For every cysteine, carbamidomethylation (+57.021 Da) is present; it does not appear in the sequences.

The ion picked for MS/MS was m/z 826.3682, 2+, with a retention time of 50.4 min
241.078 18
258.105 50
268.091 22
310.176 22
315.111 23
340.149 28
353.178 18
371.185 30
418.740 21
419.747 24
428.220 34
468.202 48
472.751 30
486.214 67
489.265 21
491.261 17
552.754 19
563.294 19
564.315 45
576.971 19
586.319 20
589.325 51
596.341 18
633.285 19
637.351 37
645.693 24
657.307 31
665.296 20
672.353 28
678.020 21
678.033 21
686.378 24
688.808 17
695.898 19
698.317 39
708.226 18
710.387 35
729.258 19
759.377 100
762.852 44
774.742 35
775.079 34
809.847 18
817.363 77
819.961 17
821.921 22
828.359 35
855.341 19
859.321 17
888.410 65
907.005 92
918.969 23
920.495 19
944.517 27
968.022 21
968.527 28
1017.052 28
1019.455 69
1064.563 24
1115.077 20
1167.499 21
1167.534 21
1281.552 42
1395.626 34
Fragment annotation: 428.220 -> y4 | 672.353 -> y6 +ML | 759.377 -> y7 +S | 888.410 -> y8 +E | 1019.455 -> y9 +M | 1281.552 -> y11 +DF | 258.105 -> b2 +EQ | 486.214 -> b4 +LD | 633.285 -> b5 +F | 371.185 -> y7-H2O++ | 688.808 -> y12-H2O++ | 241.078 -> b2-NH3 | 353.178 -> b3-H2O | 468.202 -> b4-H2O | 817.363 -> precursor-H2O++
Putative peptide: EQLDFMESMLSHGK
Reliability: 0.99
Could also be: none
Modified residues: none
Molecular formula: C70H110N18O24S2
Precursor mass error: -9.9 ppm
Share of listed intensity explained: 34%
Stretches of unproven order: E1-Q2, M9-L10, S11-K14

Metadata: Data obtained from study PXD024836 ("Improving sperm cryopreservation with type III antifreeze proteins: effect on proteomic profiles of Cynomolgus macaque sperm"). Conditions of this sample: organism: Macaca fascicularis; material: sperm. Peptides were generated by digestion with trypsin. Instrument for these spectra: timsTOF Pro.